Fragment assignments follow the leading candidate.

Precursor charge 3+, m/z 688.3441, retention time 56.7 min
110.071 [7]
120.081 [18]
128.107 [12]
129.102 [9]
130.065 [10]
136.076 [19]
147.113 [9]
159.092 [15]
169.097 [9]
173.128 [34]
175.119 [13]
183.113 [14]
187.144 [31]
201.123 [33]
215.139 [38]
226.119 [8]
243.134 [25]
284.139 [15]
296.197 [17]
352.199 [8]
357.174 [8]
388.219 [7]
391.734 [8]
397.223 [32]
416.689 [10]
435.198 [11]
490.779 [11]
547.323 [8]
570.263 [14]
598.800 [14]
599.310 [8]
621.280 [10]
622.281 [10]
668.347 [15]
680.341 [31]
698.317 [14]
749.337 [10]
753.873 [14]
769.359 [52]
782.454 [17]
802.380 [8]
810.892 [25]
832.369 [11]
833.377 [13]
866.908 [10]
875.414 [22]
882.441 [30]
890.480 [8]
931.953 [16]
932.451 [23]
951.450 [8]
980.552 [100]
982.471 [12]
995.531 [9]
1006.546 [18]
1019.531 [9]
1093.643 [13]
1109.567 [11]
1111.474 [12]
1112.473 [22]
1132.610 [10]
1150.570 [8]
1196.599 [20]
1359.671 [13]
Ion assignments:
  175.119 y1
  570.263 y4
  698.317 y5
  769.359 y6
  882.441 y7
  995.531 y8
  1109.567 y9
  1196.599 y10
  598.800 y10^2+
  1359.671 y11
  680.341 y11^2+
  753.873 y12^2+
  810.892 y13^2+
  875.414 y14^2+
  931.953 y15^2+
  982.471 y16^2+
  201.123 b2
  802.380 y13-NH3^2+
  866.908 y14-NH3^2+
  183.113 b2-H2O
  296.197 b3-H2O
  173.128 a2
  187.144 internal-TL-CO
  215.139 internal-TL
  243.134 internal-LE
  357.174 internal-LEN
  110.071 immonium H
  120.081 immonium F
  136.076 immonium Y
  932.451 y15^2+ isotope
Shortlist:
1. VTLENFYSNLIAQHEER, probability 99%
Precursor mass error: -0.7 ppm
Explained intensity: 55%
Bond coverage: 14 of 16

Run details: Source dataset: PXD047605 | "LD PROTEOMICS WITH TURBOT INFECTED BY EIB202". This sample is of Scophthalmus maximus origin. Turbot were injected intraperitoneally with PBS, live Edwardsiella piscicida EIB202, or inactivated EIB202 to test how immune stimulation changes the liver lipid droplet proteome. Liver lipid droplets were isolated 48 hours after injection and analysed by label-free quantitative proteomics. Sample conditions: material: liver lipid droplets; time: 48 hours post-injection; treatment: PBS injection (control). Proteins were proteolysed with trypsin. Which instrument and fragmentation? Q Exactive HF and HCD.